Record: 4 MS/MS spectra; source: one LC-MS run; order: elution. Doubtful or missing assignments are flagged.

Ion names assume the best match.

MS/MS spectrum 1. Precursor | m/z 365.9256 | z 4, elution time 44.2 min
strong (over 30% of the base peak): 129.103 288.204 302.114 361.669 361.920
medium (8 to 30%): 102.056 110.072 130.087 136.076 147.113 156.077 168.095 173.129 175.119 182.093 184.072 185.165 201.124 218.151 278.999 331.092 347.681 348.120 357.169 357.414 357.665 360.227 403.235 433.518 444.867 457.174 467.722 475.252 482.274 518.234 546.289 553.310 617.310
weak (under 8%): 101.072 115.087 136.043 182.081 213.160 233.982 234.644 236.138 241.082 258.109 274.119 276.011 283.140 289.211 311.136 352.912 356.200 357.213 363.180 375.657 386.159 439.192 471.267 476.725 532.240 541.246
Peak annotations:
175.119 → y1 +R
288.204 → y2 +L
403.235 → y3 +D
347.681 → y5^2 +M[+31.9898]K
476.725 → y7^2 +EE
541.246 → y8^2 +E
444.867 → y10^3 +NH
467.722 → y7-18^2
532.240 → y8-18^2
363.180 → b3-17
182.093 → b3-17^2
311.136 → b5-17^2
375.657 → b6-17^2
457.174 → b7-17^2
361.669 → p-17^4
357.213 → internal KDL
102.056 → Imm-E
110.072 → Imm-H
361.920 → p-17^4 M+1
Assignment: KNHEEEM[+31.9898]KDLR
Estimated confidence: 0.90
Chemical formula: C58H97N19O23S; Precursor error: +0.5 ppm; Bond coverage: 7 of 10; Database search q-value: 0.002; Measured neutral mass: 1459.673 Da

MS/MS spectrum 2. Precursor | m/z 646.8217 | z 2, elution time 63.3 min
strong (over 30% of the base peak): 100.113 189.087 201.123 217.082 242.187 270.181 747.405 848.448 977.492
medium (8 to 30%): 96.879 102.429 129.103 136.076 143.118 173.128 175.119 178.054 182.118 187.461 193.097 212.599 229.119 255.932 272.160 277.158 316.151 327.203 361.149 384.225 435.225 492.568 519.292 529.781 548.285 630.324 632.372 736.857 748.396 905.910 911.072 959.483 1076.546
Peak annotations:
175.119 → y1 +R
632.372 → y6
747.405 → y7 +N[+0.9840]
848.448 → y8 +T
977.492 → y9 +E
217.082 → b2 +SE
316.151 → b3 +V
959.483 → y9-18
529.781 → y10-18^2
189.087 → a2
173.128 → internal SI-28
201.123 → internal SI
229.119 → internal EV
Assignment: SEVETN[+0.9840]GTSIVR
Estimated confidence: 0.99
Chemical formula: C52H89N15O23; Precursor error: +2.5 ppm; Bond coverage: 6 of 11; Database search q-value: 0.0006; Measured neutral mass: 1291.629 Da

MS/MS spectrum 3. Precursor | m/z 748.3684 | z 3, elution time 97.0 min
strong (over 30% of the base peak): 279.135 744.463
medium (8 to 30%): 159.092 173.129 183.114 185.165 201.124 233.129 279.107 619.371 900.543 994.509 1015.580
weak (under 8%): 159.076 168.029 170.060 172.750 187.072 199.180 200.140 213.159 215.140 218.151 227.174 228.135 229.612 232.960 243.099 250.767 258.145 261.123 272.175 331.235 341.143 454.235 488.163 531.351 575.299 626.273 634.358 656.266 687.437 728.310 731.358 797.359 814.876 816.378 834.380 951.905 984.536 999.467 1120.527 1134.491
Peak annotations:
218.151 → y2 +AK
331.235 → y3 +L
531.351 → y5 +SI
687.437 → y7 +GV
744.463 → y8 +G
1015.580 → y11 +DGV
187.072 → b2 +DA
488.163 → b5 +EGD
200.140 → y2-18
201.124 → y2-17
159.076 → a2
341.143 → internal PNE
Assignment: DAEGDPNEAVDLDGVGGVSILAK isolated at M+2
Estimated confidence: 0.70
Lower-ranked matches: DAEGDPN[+0.9840]EAVDLDGVGGVSILAK isolated at M+1, probability 0.20
The extra dalton could be deamidation or an isotope peak.
Measured neutral mass: 2242.083 Da (M+2 peak)

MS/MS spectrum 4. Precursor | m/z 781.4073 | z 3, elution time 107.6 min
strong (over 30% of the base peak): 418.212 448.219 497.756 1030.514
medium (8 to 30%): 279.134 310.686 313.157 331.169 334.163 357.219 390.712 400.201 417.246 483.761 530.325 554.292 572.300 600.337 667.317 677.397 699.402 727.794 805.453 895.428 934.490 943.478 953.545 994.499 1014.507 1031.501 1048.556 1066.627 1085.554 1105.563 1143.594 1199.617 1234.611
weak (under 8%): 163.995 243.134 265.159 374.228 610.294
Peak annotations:
600.337 → y5
699.402 → y6 +V
943.478 → y8 +DE
1014.507 → y9 +A
1085.554 → y10 +A
1030.514 → b10
1143.594 → b11 +I
357.219 → y3-17
Assignment: VPGFLGAC[+57.0215]LDIIAADEVPENIK isolated at M+1
Estimated confidence: 0.90
Chemical formula: C105H169N25O33S; Bond coverage: 7 of 21; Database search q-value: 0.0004; Measured neutral mass: 2341.200 Da (M+1 peak)

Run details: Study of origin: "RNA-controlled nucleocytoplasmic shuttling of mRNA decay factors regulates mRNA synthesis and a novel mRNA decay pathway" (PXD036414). The sample analysed here came from Saccharomyces cerevisiae. Cleaved with trypsin. Spectra were acquired by HCD fragmentation; the instrument was Q Exactive.